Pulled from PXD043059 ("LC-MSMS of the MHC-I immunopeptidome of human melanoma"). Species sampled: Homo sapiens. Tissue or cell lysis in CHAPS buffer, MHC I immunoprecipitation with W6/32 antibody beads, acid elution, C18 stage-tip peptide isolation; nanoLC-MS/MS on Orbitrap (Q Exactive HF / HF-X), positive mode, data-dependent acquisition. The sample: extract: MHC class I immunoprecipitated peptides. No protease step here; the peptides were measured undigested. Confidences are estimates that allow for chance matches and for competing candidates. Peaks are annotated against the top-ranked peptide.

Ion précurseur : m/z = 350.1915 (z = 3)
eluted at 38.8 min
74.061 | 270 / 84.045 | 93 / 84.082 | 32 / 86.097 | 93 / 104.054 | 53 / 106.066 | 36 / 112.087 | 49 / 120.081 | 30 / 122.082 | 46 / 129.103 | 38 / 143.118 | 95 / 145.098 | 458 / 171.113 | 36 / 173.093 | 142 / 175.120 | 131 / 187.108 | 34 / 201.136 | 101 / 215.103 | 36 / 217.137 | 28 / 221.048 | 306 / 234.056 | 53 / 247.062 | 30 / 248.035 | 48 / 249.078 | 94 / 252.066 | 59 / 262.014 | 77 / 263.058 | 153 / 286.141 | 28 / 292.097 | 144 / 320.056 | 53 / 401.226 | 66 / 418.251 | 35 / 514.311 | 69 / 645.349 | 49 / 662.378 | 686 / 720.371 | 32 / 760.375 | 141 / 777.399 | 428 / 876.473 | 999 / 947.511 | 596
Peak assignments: 175.120 (y1 +R), 418.251 (y3 +SR), 662.378 (y5 +MI), 777.399 (y6 +D), 876.473 (y7 +V), 947.511 (y8 +A), 173.093 (b2 +TA), 401.226 (y3-NH3), 514.311 (y4-NH3), 645.349 (y5-NH3), 760.375 (y6-NH3), 74.061 (a1), 145.098 (a2), 143.118 (internal AV-CO), 171.113 (internal AV), 187.108 (internal VD-CO), 215.103 (internal VD), 286.141 (internal AVD), 86.097 (Imm-L/I), 104.054 (Imm-M), 112.087 (Imm-R-NH3)
Best candidate: TAVDMISRR
How sure: almost certain
Modifications: none; Elemental formula: C42H77N15O14S; Precursor mass error: +3.0 ppm; Bond coverage: 6 of 8; Taxon: Homo sapiens; Observed mass: 1047.553 Da